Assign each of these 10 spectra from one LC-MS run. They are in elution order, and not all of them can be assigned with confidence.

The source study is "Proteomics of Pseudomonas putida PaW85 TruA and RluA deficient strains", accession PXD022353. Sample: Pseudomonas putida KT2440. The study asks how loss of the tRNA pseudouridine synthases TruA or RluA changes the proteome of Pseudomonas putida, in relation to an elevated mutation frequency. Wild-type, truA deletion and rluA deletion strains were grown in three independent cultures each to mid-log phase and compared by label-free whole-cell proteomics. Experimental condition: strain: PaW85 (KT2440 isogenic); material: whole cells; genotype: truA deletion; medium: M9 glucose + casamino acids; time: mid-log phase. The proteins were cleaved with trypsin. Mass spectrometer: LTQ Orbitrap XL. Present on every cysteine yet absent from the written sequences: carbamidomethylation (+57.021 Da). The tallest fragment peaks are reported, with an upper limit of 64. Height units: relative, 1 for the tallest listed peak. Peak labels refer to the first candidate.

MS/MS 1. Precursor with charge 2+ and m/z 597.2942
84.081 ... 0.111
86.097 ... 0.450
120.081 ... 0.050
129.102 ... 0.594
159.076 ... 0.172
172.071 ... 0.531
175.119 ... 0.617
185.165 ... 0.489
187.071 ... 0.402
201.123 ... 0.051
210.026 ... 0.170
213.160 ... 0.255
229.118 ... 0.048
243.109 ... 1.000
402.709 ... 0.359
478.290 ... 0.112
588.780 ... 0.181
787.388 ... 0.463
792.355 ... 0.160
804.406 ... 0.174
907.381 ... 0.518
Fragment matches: imm F (120.081), b(2) (172.071), y(1) (175.119), b(3) (243.109), y(6)++ (402.709), y(3) (478.290), p-NH3++ (588.780), y(6)-NH3 (787.388), y(6) (804.406)
Candidates:
1) GNAFPNDFRR [almost certain]
Molecular formula: C52H76N18O15 | Share of listed intensity explained: 50% | Source protein: Lysine--tRNA ligase (lysS, Q88MS3) | Residues: 33-42

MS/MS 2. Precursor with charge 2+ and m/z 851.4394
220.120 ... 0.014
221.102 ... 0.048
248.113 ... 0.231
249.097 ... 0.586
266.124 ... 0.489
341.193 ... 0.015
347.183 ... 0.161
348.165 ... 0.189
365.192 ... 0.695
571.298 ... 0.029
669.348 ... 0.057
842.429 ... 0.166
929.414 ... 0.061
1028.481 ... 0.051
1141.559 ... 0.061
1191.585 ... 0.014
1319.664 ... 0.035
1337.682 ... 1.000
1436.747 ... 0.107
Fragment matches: b(2)-H2O (248.113), b(2)-NH3 (249.097), b(2) (266.124), y(3) (341.193), b(3)-H2O (347.183), b(3)-NH3 (348.165), b(3) (365.192), y(5) (571.298), y(12)++ (669.348), p-H2O++ (842.429), y(8) (929.414), y(9) (1028.481), y(10) (1141.559), y(12)-H2O (1319.664), y(12) (1337.682), y(13) (1436.747)
Candidates:
1) QHVPVLVNEDMVGHK [almost certain]
Molecular formula: C74H120N22O22S | Share of listed intensity explained: 98% | Source protein: Small ribosomal subunit protein uS19 (rpsS, Q88QN1) | Residues: 56-70

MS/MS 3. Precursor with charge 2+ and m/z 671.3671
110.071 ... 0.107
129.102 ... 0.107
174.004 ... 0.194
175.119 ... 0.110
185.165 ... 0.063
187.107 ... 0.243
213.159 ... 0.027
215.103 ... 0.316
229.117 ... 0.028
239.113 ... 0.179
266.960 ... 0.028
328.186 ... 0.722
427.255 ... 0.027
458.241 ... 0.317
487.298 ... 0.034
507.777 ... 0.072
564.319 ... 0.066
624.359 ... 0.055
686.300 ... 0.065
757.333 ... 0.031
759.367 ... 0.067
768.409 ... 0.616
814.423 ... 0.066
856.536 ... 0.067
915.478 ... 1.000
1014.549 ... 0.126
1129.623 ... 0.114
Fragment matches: imm H (110.071), y(1) (175.119), int(LV-CO) (185.165), a(2) (187.107), int(LV) (213.159), b(2) (215.103), int(DL) (229.117), b(3) (328.186), b(4) (427.255), y(8)++ (458.241), y(4) (487.298), y(9)++ (507.777), y(10)++ (564.319), y(5) (624.359), y(7) (768.409), y(8) (915.478), y(9) (1014.549)
Candidates:
1) VDLVFGSHAQLR [almost certain]
Molecular formula: C60H96N18O17 | Share of listed intensity explained: 81% | Source protein: Catalase-peroxidase (katG, Q88GQ0) | Residues: 705-716

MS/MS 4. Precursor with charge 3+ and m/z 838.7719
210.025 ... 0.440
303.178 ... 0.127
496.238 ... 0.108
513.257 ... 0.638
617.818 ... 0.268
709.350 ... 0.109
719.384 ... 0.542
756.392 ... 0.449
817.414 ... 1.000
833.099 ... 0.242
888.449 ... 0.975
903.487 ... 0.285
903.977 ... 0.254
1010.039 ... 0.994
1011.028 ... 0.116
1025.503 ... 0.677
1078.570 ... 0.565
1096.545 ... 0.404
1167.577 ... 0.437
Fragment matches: y(2) (303.178), b(4) (496.238), y(9)++ (513.257), b(13)++ (617.818), b(7) (709.350), y(22)+++ (719.384), y(7) (817.414), p-NH3+++ (833.099), y(8) (888.449), y(18)++ (903.487), y(21)++ (1010.039), y(9) (1025.503), y(22)++ (1078.570), y(10) (1096.545), y(11) (1167.577)
Candidates:
1) MVQHGGVVVGVNGLAAHAGNTLEQR [highly likely]
Molecular formula: C106H176N36O33S | Share of listed intensity explained: 85% | Source protein: Glycosyl transferase, group 2 family protein (PP_1792, Q88LY4) | Residues: 632-656

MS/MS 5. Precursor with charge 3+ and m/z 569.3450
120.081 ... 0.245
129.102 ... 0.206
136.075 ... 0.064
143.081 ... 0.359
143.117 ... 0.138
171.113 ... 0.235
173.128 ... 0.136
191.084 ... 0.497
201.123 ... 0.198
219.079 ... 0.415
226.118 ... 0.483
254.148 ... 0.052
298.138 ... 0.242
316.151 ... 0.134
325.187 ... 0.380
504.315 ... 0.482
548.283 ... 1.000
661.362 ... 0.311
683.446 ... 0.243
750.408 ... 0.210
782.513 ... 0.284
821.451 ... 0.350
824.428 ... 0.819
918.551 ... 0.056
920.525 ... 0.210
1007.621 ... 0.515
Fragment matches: y(1)-H2O (129.102), a(2) (143.117), b(2) (171.113), b(3)-H2O (254.148), int(PQV) (325.187), y(9)++ (504.315), y(6) (683.446), y(7) (782.513), y(9) (1007.621)
Candidates:
1) VATVSLQPQVIPLNVK [highly likely]
Molecular formula: C78H136N20O22 | Share of listed intensity explained: 31% | Source protein: endopeptidase La (PP_0680, Q88Q18) | Residues: 402-417

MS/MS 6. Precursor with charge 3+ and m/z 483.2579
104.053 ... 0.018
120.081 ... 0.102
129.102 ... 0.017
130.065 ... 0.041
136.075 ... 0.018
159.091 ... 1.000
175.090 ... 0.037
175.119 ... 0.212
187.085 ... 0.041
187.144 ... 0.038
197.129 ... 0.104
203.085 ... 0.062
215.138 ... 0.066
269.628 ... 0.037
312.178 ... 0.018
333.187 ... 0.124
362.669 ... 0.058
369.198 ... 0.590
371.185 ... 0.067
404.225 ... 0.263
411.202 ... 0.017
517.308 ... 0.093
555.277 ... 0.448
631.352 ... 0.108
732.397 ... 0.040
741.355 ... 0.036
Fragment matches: imm M (104.053), a(2) (175.090), y(1) (175.119), b(2) (203.085), y(3) (333.187), y(4) (404.225), y(5) (517.308), y(6) (631.352), y(7) (732.397)
Candidates:
1) MAIGETLTNLAASR [less likely]
2) MAIGETITNLAASR [less likely]
3) MAIGETLTNIAASR [less likely]
The I/L forms fit the peaks equally well.

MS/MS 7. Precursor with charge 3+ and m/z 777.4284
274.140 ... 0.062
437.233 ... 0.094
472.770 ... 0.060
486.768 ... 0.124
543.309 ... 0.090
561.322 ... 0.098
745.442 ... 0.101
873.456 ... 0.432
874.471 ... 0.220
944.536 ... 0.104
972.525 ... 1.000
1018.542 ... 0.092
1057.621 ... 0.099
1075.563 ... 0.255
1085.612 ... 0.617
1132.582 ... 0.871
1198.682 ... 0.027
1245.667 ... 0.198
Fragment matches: b(9)++ (437.233), b(10)++ (486.768), b(11)++ (543.309), y(5) (561.322), y(7) (745.442), b(9) (873.456), a(10) (944.536), b(10) (972.525), y(10) (1018.542), y(11) (1075.563), b(11) (1085.612), y(12) (1132.582), b(12) (1198.682), y(13) (1245.667)
Candidates:
1) RPVVYSGGGVILGGGSEALTEIAK [highly likely]
Molecular formula: C103H172N28O33 | Share of listed intensity explained: 90% | Source protein: Acetolactate synthase (ilvI, Q88DY8) | Residues: 208-231

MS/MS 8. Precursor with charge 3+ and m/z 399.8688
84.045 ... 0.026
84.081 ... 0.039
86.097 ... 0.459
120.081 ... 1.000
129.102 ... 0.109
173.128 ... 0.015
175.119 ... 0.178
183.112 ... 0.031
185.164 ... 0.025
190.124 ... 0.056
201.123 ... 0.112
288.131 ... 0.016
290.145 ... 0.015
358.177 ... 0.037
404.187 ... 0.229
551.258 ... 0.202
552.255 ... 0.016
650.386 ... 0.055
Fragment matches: imm E-H2O (84.045), imm L/I (86.097), imm F (120.081), y(1) (175.119), a(2) (201.123), y(2) (290.145), b(3)-H2O (358.177), y(3) (404.187), y(4) (551.258)
Candidates:
1) EVFASLFNDR [highly likely]
Molecular formula: C54H80N14O17 | Share of listed intensity explained: 86% | Source protein: Phosphoenolpyruvate synthase (ppsA, Q88L53) | Residues: 157-166

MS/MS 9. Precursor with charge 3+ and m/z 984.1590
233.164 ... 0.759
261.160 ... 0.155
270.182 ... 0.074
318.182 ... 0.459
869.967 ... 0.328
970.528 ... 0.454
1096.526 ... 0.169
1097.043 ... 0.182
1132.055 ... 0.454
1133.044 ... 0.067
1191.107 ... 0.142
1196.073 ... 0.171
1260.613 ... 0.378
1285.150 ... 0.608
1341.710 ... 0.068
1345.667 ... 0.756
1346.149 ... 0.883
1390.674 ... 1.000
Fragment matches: a(2) (233.164), b(2) (261.160), b(3) (318.182), y(9) (970.528), y(19)++ (1096.526), y(20)++ (1132.055), y(21)++ (1196.073), y(22)++ (1260.613), b(12) (1345.667), y(12) (1390.674)
Candidates:
1) FIGLEQAEQESLSKPYCPDSLAALQR [highly likely]
Molecular formula: C129H204N34O43S | Share of listed intensity explained: 67% | Source protein: Enzyme (PP_0565, Q88QC9) | Residues: 147-172

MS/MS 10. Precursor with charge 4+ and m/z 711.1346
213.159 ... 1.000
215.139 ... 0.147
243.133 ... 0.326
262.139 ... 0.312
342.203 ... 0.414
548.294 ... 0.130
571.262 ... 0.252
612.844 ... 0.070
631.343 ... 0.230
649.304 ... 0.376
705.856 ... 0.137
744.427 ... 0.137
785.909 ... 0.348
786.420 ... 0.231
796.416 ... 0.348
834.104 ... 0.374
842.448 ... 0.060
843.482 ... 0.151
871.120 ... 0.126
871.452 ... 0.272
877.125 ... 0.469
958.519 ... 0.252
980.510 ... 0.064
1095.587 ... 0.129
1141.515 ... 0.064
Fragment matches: b(2) (213.159), int(LE-CO) (215.139), int(LE) (243.133), y(2) (262.139), b(3) (342.203), y(11)++ (548.294), y(7) (631.343), y(8) (744.427), y(16)++ (785.909), y(23)+++ (796.416), y(24)+++ (834.104), y(17)++ (842.448), y(9) (843.482), y(25)+++ (877.125), y(10) (958.519), y(11) (1095.587)
Candidates:
1) VLELANDKFQLGFSLAHDVIGGAAIDK [highly likely]
Molecular formula: C129H205N33O39 | Share of listed intensity explained: 75% | Source protein: 3-isopropylmalate dehydrogenase (leuB, Q88LE5) | Residues: 24-50